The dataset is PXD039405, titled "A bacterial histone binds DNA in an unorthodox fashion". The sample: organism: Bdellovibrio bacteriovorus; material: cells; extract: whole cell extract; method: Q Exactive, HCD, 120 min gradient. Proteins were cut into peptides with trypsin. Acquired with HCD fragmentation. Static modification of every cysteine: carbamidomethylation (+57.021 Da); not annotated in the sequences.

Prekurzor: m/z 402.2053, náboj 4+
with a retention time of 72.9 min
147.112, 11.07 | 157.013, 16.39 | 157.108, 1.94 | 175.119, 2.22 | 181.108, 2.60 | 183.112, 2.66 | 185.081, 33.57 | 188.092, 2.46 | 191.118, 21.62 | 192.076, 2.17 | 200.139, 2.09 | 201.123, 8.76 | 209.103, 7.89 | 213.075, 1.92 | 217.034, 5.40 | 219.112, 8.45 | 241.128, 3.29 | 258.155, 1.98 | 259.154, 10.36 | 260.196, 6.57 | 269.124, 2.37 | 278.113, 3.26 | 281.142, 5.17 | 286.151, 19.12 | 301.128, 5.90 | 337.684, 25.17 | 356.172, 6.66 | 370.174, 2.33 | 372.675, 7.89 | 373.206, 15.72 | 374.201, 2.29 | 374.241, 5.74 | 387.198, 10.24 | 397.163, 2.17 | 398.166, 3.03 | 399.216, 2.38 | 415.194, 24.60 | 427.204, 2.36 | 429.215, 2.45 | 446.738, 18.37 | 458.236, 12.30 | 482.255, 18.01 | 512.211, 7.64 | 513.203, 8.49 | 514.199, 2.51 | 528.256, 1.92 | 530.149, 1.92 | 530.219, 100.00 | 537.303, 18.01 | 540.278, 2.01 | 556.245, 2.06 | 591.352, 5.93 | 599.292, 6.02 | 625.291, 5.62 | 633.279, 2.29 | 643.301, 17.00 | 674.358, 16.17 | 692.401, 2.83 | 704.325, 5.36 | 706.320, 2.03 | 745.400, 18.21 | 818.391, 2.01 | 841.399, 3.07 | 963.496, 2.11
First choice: REEDLAFAHYNLK
Certainty: 99%
Runners-up: none
Modifications: none
Elemental formula: C72H108N20O22
Taxon: Bdellovibrio bacteriovorus
Precursor neutral mass: 1604.792 Da
Residues whose order the peaks leave open: R1-E2
Peak identities:
147.112, 11.07 <y1> | 157.013, 16.39 <unknown> | 157.108, 1.94 <unknown> | 175.119, 2.22 <unknown> | 181.108, 2.60 <int. AH-CO> | 183.112, 2.66 <unknown> | 185.081, 33.57 <unknown> | 188.092, 2.46 <unknown> | 191.118, 21.62 <int. AF-CO> | 192.076, 2.17 <unknown> | 200.139, 2.09 <unknown> | 201.123, 8.76 <unknown> | 209.103, 7.89 <int. AH> | 213.075, 1.92 <unknown> | 217.034, 5.40 <unknown> | 219.112, 8.45 <int. AF> | 241.128, 3.29 <unknown> | 258.155, 1.98 <a2> | 259.154, 10.36 <unknown> | 260.196, 6.57 <y2> | 269.124, 2.37 <b2-NH3> | 278.113, 3.26 <int. YN> | 281.142, 5.17 <unknown> | 286.151, 19.12 <b2> | 301.128, 5.90 <int. HY> | 337.684, 25.17 <y5 2+> | 356.172, 6.66 <int. FAH> | 370.174, 2.33 <unknown> | 372.675, 7.89 <unknown> | 373.206, 15.72 <y6 2+> | 374.201, 2.29 <unknown> | 374.241, 5.74 <y3> | 387.198, 10.24 <a3> | 397.163, 2.17 <unknown> | 398.166, 3.03 <b3-NH3> | 399.216, 2.38 <unknown> | 415.194, 24.60 <b3> | 427.204, 2.36 <unknown> | 429.215, 2.45 <unknown> | 446.738, 18.37 <y7 2+> | 458.236, 12.30 <unknown> | 482.255, 18.01 <y8 2+> | 512.211, 7.64 <b4-H2O> | 513.203, 8.49 <unknown> | 514.199, 2.51 <unknown> | 528.256, 1.92 <int. HYNL> | 530.149, 1.92 <unknown> | 530.219, 100.00 <b4> | 537.303, 18.01 <y4> | 540.278, 2.01 <unknown> | 556.245, 2.06 <unknown> | 591.352, 5.93 <unknown> | 599.292, 6.02 <unknown> | 625.291, 5.62 <b5-H2O> | 633.279, 2.29 <unknown> | 643.301, 17.00 <b5> | 674.358, 16.17 <y5> | 692.401, 2.83 <unknown> | 704.325, 5.36 <unknown> | 706.320, 2.03 <unknown> | 745.400, 18.21 <y6> | 818.391, 2.01 <unknown> | 841.399, 3.07 <unknown> | 963.496, 2.11 <y8>